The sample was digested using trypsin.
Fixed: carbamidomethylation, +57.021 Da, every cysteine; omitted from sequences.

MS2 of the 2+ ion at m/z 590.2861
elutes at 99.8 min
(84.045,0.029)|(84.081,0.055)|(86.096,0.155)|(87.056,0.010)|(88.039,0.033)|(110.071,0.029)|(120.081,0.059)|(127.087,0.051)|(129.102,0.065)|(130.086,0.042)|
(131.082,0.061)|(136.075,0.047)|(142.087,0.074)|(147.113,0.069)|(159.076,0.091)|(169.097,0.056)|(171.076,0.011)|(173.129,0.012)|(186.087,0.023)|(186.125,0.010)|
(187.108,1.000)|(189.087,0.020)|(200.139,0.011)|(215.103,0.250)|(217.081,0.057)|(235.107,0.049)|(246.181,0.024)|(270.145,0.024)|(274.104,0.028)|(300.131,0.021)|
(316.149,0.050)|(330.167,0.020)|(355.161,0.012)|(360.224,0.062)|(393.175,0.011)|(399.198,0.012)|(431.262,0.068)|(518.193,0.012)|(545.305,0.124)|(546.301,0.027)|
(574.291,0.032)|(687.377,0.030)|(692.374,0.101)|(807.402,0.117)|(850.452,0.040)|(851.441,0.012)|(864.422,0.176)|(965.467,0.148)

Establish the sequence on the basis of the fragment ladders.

Neutral precursor mass: 1178.558 Da, from m/z 590.2861 at charge 2+.

The y series goes from the C-terminus, and its starting value is water plus a proton (19.018):
y1 147.113: +128.095 = K
y2 246.181: +99.068 = V
y3 360.224: +114.043 = N
y4 431.262: +71.038 = A
y5 545.305: +114.043 = N
y6 692.374: +147.069 = F
y7 807.402: +115.028 = a mass that would fit D
y8 864.422: +57.020 = G
y9 965.467: +101.045 = T
What is left from the last y ion to MH+: 214.10 = a gap that may be D + V (this step gives no order)

Start at 1.007 (a proton) and follow the b series from the N-terminus:
b2 215.103: +214.096 = a gap that may be D + V (this step gives no order)
b3 316.149: +101.046 = T

From these steps alone: (214.096 Da)TG(115.028 Da)FNANVK.

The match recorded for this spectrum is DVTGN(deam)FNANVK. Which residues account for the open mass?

- DV: calculated 214.095, observed 214.096
- N(deam): calculated 115.027, observed 115.028
Its calculated mass is 1178.557 Da, and the precursor gives 1178.558.

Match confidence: almost certain
Identified fragments: [(84.081, "K-NH3 immonium"), (87.056, "N immonium"), (88.039, "a1"), (120.081, "F immonium"), (129.102, "y1-H2O"), (130.086, "y1-NH3"), (131.082, "internal TG-CO"), (147.113, "y1"), (159.076, "internal TG"), (186.087, "internal NA"), (187.108, "a2"), (215.103, "b2"), (246.181, "y2"), (274.104, "internal TGN(deam)"), (300.131, "internal NAN"), (316.149, "b3"), (355.161, "b4-H2O"), (360.224, "y3"), (399.198, "internal NANV"), (431.262, "y4"), (545.305, "y5"), (692.374, "y6"), (807.402, "y7"), (864.422, "y8"), (965.467, "y9")]